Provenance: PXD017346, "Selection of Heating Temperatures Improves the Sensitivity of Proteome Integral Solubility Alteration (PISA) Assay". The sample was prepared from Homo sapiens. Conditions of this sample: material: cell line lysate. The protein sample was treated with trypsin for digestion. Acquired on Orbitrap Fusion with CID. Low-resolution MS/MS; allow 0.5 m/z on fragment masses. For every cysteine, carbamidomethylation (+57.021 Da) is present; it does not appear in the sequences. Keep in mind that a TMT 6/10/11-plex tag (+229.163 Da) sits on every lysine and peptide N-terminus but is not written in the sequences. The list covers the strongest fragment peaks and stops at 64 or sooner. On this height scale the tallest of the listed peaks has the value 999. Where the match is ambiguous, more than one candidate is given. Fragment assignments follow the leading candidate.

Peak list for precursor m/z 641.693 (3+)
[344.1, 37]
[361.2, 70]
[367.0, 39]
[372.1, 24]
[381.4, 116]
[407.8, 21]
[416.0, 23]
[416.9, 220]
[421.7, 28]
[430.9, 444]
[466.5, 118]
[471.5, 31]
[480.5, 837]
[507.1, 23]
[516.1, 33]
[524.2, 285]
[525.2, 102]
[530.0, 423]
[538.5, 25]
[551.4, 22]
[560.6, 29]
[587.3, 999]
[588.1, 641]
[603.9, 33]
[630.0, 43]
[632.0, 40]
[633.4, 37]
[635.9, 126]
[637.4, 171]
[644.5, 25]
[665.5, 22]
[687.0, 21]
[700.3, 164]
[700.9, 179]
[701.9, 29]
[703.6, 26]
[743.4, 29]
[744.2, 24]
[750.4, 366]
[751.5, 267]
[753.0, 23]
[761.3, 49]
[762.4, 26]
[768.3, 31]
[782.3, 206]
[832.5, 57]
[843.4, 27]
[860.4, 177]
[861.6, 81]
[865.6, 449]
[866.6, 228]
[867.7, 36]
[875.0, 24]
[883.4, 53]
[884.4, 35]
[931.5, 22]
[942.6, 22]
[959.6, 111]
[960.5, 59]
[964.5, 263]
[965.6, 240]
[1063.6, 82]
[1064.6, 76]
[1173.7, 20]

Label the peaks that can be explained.
361.2 is y2, 524.2 is y3, 637.4 is y4, 750.4 is y5, 865.6 is y6, 964.5 is y7, 1063.6 is y8, 761.3 is b6, 381.4 is b6^2, 860.4 is b7, 430.9 is b7^2, 959.6 is b8, 480.5 is b8^2, 530.0 is b9^2, 1173.7 is b10, 587.3 is b10^2, 700.9 is b12^2, 782.3 is b13^2, 875.0 is b14^2, 344.1 is y2-NH3, 743.4 is b6-H2O, 843.4 is b7-NH3, 635.9 is precursor-H2O^3, 525.2 is y3+i, 762.4 is b6+i, 861.6 is b7+i, 866.6 is y6+i, 960.5 is b8+i

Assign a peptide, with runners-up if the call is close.
RGSSGSVVVDLLYWR
Probability: 99%

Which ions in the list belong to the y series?
y2, y3, y4, y5, y6, y7 and y8.

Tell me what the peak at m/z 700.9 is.
m/z 700.9 = b12^2; the first 12 residues (RGSSGSVVVDLL), charge 2+.